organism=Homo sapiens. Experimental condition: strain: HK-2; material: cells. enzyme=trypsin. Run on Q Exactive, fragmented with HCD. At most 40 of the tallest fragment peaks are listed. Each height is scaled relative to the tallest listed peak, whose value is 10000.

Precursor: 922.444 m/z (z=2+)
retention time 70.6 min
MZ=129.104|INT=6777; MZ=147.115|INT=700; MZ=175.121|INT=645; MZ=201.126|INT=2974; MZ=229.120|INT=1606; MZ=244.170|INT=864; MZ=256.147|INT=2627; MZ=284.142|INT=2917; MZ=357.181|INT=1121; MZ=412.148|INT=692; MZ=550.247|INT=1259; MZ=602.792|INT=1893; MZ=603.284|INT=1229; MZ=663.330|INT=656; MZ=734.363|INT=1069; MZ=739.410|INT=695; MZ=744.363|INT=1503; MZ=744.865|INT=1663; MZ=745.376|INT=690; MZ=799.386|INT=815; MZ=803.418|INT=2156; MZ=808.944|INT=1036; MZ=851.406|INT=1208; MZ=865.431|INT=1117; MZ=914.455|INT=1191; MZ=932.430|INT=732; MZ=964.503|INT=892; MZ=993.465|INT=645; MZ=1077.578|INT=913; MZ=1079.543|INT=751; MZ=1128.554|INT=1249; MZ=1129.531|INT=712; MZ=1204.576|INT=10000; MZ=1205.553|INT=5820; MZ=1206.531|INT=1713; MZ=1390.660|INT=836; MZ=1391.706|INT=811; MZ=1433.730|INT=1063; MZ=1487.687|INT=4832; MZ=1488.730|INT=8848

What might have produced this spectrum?
DLQPWPNQMAIAC[Carbamidomethyl]GSR
P(correct): 0.99

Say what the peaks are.
y1 = 175.121; a2 = 201.126; b2 = 229.120; b3 = 357.181; y5 = 550.247; y11++ = 602.792; y6 = 663.330; y7 = 734.363; y13++ = 744.363; y13++ iso1 = 744.865; y14-H2O++ = 799.386; b7 = 851.406; y9 = 993.465; y11 = 1204.576; y12 = 1390.660; y13 = 1487.687

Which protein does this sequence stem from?
Dolichyl-phosphate beta-glucosyltransferase (ALG5, Q9Y673), residues 182 to 197.

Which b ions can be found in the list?
b2, b3 and b7.

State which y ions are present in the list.
y1, y5, y6, y7, y9, y11, y12 and y13.